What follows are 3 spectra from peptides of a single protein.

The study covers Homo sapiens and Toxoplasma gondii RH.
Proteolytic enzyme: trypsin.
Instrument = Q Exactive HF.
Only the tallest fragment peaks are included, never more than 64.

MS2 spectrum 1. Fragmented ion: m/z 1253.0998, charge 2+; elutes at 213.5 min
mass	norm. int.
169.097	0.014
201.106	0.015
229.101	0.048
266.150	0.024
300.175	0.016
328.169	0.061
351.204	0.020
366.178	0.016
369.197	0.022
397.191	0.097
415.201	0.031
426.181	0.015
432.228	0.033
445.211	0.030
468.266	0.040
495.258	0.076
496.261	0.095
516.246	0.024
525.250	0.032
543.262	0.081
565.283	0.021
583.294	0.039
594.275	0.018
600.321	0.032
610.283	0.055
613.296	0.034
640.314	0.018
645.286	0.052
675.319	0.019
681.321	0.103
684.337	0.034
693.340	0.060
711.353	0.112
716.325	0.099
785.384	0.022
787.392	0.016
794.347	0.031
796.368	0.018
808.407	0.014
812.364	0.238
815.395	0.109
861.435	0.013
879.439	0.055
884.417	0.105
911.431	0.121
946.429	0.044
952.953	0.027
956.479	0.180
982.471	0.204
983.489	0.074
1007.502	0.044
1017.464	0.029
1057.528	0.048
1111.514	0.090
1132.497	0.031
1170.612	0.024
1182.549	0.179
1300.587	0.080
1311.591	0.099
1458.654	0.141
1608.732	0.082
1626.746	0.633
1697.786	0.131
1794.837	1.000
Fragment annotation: 169.10 b2, 201.11 PM-CO internal, 229.10 PM internal, 266.15 b3, 328.17 PMV internal, 351.20 y3, 369.20 a4, 397.19 b4, 415.20 PMVS internal, 445.21 PAFE internal, 468.27 a5, 495.26 y5, 496.26 b5, 516.25 PAFEA internal, 543.26 PMVSQ internal, 565.28 b6-H2O, 583.29 b6, 610.28 y6, 613.30 PAPAFE internal, 640.31 PMVSQP internal, 645.29 PAFEAE internal, 681.32 y7, 693.34 b7-H2O, 711.35 b7, 794.35 y8-H2O, 808.41 b8, 812.36 y8, 861.44 b9-H2O, 879.44 b9, 911.43 y9, 952.95 y19-H2O^2, 982.47 y10, 1111.51 y11, 1182.55 y12, 1311.59 y13, 1458.65 y14, 1608.73 y16-H2O, 1626.75 y16, 1697.79 y17, 1794.84 y18
Sequence: PAPMVSQPAPAFEAEAVMADGSFGK
Match probability: 99%
Lower-ranked matches: n/a

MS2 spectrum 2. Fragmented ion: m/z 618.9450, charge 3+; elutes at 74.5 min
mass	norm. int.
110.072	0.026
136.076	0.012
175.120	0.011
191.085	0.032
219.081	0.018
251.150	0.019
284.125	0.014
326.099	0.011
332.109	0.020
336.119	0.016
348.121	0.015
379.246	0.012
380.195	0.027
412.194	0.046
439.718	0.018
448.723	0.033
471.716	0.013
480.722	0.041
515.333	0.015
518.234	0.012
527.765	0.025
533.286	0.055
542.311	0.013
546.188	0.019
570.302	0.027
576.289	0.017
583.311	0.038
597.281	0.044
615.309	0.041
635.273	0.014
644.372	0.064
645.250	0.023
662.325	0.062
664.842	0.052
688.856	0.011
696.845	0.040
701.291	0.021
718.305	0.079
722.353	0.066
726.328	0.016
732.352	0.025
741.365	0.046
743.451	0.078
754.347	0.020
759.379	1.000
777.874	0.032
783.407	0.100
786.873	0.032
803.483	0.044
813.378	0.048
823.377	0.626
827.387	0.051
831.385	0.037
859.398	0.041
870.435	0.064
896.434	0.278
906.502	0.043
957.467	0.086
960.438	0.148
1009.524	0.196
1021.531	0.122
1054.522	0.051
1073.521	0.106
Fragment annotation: 110.07 H immonium, 136.08 Y immonium, 175.12 y1, 191.09 a2, 219.08 b2, 284.13 b3-CH4SO, 336.12 DYG internal, 348.12 b3, 380.20 y7-CH4SO^2, 412.19 y7^2, 448.72 y8-CH4SO^2, 471.72 y8-H2O^2, 480.72 y8^2, 533.29 y5-CH4SO, 583.31 y11-CH4SO^2, 597.28 y5, 615.31 y11^2, 662.33 y6-CH4SO, 664.84 y12-CH4SO^2, 696.85 y12^2, 718.31 b7-CH4SO, 722.35 y13-CH4SO^2, 726.33 y6, 754.35 y13^2, 759.38 y7-CH4SO, 823.38 y7, 831.39 b8-CH4SO, 896.43 y8-CH4SO, 960.44 y8, 1009.52 y9-CH4SO, 1073.52 y9
Sequence: M(ox)AEDYGVLHPEGM(ox)AFR
Match probability: 99%
Lower-ranked matches: n/a

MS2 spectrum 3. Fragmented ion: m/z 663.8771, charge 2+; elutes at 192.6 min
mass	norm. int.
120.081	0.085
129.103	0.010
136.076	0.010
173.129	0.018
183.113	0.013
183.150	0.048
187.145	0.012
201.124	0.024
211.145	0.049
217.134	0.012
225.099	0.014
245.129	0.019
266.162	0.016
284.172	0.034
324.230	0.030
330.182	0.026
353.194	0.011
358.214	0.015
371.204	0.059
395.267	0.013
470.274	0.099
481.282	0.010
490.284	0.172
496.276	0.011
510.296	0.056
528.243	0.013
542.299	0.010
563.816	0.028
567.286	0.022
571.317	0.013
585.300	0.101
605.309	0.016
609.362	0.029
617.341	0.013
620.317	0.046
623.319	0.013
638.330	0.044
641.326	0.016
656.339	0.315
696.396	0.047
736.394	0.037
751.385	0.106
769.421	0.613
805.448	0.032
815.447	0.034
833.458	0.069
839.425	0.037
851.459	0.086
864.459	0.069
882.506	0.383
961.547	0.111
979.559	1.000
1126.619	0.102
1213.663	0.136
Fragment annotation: 120.08 F immonium, 129.10 y1-H2O, 173.13 a2, 183.11 b2-H2O, 183.15 PL-CO internal, 201.12 b2, 211.15 PL internal, 217.13 FP-CO internal, 225.10 SH internal, 245.13 FP internal, 266.16 y2-H2O, 284.17 y2, 324.23 PLL internal, 330.18 b3-H2O, 353.19 y3-H2O, 358.21 FPL internal, 371.20 y3, 395.27 PLLA internal, 470.27 y4, 481.28 y9-H2O^2, 490.28 y9^2, 510.30 PLLAD internal, 563.82 y10^2, 567.29 y5-H2O, 585.30 y5, 609.36 PLLADV internal, 638.33 y6-H2O, 656.34 y6, 769.42 y7, 882.51 y8, 961.55 y9-H2O, 979.56 y9, 1126.62 y10, 1213.66 y11
Sequence: ISFPLLADVSHK
Match probability: 99%
Lower-ranked matches: n/a

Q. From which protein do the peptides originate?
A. Peroxiredoxin (BN1205_006520, A0A0F7V741, Toxoplasma gondii).

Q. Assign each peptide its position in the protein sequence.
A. PAPMVSQPAPAFEAEAVMADGSFGK (2-26), ISFPLLADVSHK (99-110), MAEDYGVLHPEGMAFR (111-126).

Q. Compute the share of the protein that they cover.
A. 53 of its 196 residues (27%).